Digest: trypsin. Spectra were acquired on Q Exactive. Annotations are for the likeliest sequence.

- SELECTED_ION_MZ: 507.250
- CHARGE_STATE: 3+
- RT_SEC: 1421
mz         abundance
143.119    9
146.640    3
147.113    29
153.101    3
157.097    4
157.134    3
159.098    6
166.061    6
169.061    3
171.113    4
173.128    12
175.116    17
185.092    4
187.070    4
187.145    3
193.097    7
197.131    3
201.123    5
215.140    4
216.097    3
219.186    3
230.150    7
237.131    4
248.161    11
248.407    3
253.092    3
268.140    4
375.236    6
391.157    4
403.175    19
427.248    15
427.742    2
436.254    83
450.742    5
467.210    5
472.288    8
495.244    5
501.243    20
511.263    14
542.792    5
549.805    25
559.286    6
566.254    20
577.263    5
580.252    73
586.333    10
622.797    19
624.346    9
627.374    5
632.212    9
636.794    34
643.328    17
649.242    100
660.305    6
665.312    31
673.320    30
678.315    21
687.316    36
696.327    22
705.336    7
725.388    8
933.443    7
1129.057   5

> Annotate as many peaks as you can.
147.11 y1 +K
248.16 y2 +T
436.25 y7^2
559.29 y9^2 +MD
403.18 b3 +RMD
649.24 b5 +MD
467.21 b7^2 +QR
580.25 b9^2 +PE
636.79 b10^2 +L
687.32 b11^2 +T
230.15 y2-18
237.13 y4-17^2
427.25 y7-18^2
427.74 y7-17^2
673.32 y11-18^2
632.21 b5-17
678.32 b11-18^2
501.24 p-18^3
187.15 int. LT-28
215.14 int. LT
511.26 int. QRPE

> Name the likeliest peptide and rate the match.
{"RMDMDQRPELTK": 0.99}

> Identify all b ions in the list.
b3, b5, b7, b9, b10 and b11.